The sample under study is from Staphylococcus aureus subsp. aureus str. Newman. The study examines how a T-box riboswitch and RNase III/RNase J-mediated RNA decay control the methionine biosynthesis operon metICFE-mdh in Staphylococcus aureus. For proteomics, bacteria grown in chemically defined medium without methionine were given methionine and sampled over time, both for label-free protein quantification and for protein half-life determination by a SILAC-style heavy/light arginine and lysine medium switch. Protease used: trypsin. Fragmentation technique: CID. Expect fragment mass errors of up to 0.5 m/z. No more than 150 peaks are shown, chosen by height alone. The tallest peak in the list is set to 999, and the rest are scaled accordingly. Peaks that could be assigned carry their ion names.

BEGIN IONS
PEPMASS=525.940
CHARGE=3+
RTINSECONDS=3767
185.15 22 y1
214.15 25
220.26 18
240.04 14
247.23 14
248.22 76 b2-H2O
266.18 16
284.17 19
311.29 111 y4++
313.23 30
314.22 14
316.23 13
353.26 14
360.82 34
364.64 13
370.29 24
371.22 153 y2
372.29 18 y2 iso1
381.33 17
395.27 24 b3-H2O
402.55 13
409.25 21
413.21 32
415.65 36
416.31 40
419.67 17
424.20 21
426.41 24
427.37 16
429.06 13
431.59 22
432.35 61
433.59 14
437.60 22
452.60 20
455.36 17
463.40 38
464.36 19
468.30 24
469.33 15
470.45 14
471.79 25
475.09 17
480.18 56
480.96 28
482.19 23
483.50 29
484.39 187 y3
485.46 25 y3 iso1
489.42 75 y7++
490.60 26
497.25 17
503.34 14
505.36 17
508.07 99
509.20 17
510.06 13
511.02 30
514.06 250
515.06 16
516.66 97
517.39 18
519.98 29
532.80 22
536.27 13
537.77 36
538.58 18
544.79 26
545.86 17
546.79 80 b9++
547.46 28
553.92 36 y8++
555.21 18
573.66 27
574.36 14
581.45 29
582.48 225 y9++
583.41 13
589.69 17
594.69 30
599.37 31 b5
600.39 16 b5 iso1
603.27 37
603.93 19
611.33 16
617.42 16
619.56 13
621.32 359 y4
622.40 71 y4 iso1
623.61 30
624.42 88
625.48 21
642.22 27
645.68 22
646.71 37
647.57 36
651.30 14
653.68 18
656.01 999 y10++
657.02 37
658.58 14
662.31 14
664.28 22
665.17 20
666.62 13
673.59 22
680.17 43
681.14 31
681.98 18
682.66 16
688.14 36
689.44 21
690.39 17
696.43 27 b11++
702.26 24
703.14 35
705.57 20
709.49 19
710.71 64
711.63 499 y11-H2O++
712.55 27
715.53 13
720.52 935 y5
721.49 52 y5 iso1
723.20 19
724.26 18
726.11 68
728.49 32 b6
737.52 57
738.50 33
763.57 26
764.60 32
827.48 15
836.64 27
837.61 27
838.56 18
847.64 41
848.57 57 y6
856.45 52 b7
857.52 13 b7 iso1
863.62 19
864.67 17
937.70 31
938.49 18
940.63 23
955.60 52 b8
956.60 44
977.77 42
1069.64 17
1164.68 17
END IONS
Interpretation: K[Label:13C(6)15N(2)]EFGEEQVHIWR[Label:13C(6)15N(4)] (confident, 99%)
Mods: a heavy SILAC label on K1 and a heavy SILAC label on R12
Calculated mass: 1574.7960 Da
Share of listed intensity explained: 55%
Bond coverage: 10 of 11
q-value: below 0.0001
Source protein: 2,3-bisphosphoglycerate-dependent phosphoglycerate mutase (gpmA, A6QJQ5)
Protein positions: 103-114
Protein's organism: Staphylococcus aureus
Residues the ladder does not order: K1-E2